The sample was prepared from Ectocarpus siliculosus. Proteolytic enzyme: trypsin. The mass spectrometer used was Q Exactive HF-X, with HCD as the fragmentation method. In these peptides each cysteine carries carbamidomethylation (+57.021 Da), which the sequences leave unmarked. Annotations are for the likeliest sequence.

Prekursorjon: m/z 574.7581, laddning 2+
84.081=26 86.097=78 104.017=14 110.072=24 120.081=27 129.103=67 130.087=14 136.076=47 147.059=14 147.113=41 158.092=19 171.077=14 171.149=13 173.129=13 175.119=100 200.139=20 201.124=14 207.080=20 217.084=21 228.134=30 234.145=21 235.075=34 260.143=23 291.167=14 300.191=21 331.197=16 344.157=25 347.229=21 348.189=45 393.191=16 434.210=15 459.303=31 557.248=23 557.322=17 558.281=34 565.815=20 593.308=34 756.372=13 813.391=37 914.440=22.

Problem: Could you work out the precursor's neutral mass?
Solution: 1147.502 Da, found by subtracting 1.00728 from the m/z and multiplying the difference by 2.

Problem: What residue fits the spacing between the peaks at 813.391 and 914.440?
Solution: Observed 101.049, residue mass 101.048, matched to threonine (T).

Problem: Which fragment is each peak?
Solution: 175.119 [y1 +R] | 393.191 [y3 +MS] | 593.308 [y5 +SI] | 756.372 [y6 +Y] | 813.391 [y7 +G] | 914.440 [y8 +T] | 235.075 [b2 +M[Oxidation]S] | 158.092 [y1-NH3] | 171.077 [b2-CH4SO] | 207.080 [a2] | 86.097 [L/I immonium] | 136.076 [Y immonium]

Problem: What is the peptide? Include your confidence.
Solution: M[Oxidation]STGYSIMSR - confident

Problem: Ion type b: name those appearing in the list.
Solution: b2.

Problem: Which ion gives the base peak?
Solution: The signal at m/z 175.119 is annotated y1: the last residue (R), charge 1+.